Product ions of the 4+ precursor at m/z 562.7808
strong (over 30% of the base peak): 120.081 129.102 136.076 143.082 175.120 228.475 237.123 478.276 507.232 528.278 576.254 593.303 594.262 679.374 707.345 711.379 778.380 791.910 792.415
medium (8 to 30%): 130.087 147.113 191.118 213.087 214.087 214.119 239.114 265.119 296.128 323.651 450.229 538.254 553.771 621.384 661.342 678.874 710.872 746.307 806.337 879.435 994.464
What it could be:
1. AAAFM[Oxidation]GTPQNQTHQQPHVLR (90%)
Modified residues: oxidation on M5
Calculated mass: 2247.0967 Da
Protein: Treslin (TICRR, Q7Z2Z1)
Residues: 1254-1273
Organism: Homo sapiens
Stretches of unproven order: F4-T7, P8-Q15, P16-L19
Assigned peaks: 120.081 = Imm-F | 143.082 = b2 | 175.120 = y1 | 214.119 = b3 | 528.278 = y13(3+) | 621.384 = y5 | 791.910 = y13(2+) | 792.415 = y13(2+) iso1

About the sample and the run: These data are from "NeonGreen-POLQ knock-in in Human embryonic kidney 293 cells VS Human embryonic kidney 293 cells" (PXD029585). Origin (species): Homo sapiens. Sample details: strain: HEK-293T; material: nuclear extract; extract: mNeonGreen-Trap immunoprecipitation. The digestion used trypsin. The measurements used Orbitrap Exploris 480 as the mass spectrometer and HCD for fragmentation.